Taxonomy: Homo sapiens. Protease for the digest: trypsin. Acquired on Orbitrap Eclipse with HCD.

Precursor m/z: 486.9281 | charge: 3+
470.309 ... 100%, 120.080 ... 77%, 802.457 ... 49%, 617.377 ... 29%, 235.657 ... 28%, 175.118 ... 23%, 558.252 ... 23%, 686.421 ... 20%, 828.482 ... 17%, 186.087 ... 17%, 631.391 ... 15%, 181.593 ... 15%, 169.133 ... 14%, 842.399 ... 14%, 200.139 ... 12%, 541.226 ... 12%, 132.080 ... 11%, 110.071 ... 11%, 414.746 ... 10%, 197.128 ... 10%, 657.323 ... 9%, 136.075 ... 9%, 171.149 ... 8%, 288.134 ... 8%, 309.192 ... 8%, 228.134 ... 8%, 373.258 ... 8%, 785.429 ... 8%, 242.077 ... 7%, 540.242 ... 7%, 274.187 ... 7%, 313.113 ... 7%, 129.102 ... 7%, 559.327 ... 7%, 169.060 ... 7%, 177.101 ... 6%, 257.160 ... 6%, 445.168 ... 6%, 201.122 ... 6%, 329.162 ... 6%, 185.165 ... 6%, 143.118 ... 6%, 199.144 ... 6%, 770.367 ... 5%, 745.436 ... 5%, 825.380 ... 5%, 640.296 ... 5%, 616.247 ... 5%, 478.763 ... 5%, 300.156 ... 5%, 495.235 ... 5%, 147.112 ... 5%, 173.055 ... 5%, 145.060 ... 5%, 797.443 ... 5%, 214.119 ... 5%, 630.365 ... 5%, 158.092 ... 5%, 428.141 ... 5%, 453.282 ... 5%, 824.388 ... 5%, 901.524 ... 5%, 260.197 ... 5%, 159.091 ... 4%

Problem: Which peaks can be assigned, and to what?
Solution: y1 +R = 175.118 | y2 +V = 274.187 | y3 +V = 373.258 | y4 +P = 470.309 | y4++ = 235.657 | y5 +F = 617.377 | y5++ = 309.192 | y6 +Q = 745.436 | y7 +G = 802.457 | y8 +V = 901.524 | b2 +DG = 173.055 | b5 +SAN = 445.168 | b6 +L = 558.252 | b7 +V = 657.323 | b9 +GQ = 842.399 | y1-NH3 = 158.092 | y2-NH3 = 257.160 | y4-NH3 = 453.282 | y7-NH3 = 785.429 | b3-H2O = 242.077 | b4-H2O = 313.113 | b5-NH3 = 428.141 | b6-H2O = 540.242 | b6-NH3 = 541.226 | b7-NH3 = 640.296 | b9-H2O = 824.388 | b9-NH3 = 825.380 | a2 = 145.060 | int. PV-CO = 169.133 | int. VV-CO = 171.149 | int. AN = 186.087 | int. PV = 197.128 | int. VV = 199.144 | int. NL-CO = 200.139 | int. NL = 228.134 | Imm-F = 120.080

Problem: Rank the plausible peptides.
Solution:
1. DGSANLVGQFPVVR (very strong)

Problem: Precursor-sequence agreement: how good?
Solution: Against the calculated m/z of 486.9282, the error is -0.1 ppm.

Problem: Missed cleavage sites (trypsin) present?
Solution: None were missed.

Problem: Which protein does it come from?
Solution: Collagen alpha-3(VI) chain (COL6A3, P12111), residues 843 to 856.